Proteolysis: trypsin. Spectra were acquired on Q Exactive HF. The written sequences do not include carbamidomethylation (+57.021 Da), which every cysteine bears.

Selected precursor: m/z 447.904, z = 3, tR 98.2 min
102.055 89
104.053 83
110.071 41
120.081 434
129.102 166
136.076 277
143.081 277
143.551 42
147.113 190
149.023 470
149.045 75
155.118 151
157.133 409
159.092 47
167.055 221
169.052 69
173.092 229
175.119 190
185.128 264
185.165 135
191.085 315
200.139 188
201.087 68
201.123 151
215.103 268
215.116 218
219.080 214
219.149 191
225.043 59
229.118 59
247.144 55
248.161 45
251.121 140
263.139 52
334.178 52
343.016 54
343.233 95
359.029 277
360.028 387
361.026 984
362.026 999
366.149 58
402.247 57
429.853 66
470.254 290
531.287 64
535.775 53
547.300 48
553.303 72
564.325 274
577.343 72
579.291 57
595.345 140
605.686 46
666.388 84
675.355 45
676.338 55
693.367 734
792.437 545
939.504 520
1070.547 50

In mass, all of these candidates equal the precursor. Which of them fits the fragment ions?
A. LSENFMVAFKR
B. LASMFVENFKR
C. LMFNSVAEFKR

B - LASMFVENFKR.

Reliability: 0.99
Assignments: 102.055 imm(E); 104.053 imm(M); 120.081 imm(F); 157.133 a(2); 175.119 y(1); 185.128 b(2); 366.149 internal SMF; 470.254 y(7)++; 535.775 y(8)++; 547.300 y(4)-NH3; 564.325 y(4); 579.291 y(9)++; 675.355 y(5)-H2O; 676.338 y(5)-NH3; 693.367 y(5); 792.437 y(6); 939.504 y(7); 1070.547 y(8)